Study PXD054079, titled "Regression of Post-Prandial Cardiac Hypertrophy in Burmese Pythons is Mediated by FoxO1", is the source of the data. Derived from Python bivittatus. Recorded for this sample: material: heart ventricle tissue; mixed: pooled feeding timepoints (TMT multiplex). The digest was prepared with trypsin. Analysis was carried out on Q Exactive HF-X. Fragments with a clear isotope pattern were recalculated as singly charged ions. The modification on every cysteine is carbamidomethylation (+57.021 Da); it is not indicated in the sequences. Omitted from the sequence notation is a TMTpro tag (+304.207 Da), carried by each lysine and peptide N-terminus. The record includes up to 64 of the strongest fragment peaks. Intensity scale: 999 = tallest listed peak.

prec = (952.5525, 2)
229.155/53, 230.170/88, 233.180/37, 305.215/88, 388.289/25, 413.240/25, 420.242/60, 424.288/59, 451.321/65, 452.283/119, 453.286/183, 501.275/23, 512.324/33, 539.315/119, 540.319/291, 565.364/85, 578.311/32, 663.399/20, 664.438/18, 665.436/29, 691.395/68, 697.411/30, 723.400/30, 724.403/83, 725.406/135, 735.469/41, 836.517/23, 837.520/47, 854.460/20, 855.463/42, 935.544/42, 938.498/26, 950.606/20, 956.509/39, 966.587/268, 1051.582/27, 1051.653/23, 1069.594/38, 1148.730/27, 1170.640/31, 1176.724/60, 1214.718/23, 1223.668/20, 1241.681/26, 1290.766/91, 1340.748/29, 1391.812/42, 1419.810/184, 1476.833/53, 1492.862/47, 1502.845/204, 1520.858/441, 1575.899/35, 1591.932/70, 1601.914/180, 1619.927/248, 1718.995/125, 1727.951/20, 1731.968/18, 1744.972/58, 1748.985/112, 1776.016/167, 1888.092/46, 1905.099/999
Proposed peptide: DTGLYTITAVNK
Confidence: 0.90
PTMs: only the fixed ones | Chemical formula: C73[13C]14H144N16[15N]4O26 | Calculated monoisotopic mass: 1903.0912 Da | Mass error: -0.4 ppm | Bonds covered: 9 of 11 | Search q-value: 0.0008 | Taxon: Python bivittatus
Annotated peaks: 305.22: whole tag | 420.24: b1 | 451.32: y1 | 565.36: y2 | 578.31: b3 | 663.40: a4 | 664.44: y3 | 691.40: b4 | 735.47: y4 | 836.52: y5 | 854.46: b5